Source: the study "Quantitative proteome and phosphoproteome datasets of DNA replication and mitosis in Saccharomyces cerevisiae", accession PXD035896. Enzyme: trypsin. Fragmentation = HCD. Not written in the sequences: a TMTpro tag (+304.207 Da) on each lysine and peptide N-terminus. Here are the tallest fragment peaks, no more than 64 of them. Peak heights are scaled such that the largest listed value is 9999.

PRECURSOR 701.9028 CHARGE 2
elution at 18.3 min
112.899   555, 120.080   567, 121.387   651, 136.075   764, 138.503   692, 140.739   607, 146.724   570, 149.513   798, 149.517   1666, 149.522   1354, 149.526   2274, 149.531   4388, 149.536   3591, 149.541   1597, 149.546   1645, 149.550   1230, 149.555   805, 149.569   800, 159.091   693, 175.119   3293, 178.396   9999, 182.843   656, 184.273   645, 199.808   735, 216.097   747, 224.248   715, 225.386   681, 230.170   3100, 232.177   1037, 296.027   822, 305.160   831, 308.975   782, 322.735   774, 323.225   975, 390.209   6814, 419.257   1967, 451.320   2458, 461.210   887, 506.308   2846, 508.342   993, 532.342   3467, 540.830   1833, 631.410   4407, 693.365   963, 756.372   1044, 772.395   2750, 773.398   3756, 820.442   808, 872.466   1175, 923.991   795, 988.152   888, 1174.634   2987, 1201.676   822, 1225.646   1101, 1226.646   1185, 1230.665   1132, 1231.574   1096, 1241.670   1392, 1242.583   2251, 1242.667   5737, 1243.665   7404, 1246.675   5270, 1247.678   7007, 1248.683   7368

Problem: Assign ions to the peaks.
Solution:
- 175.119: y1+ +R
- 390.209: y3+ +SQ
- 772.395: y7+
- 419.257: b1+ +N
- 532.342: b2+ +L
- 631.410: b3+ +V

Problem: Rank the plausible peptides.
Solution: NLVPLGDSQR [0.95]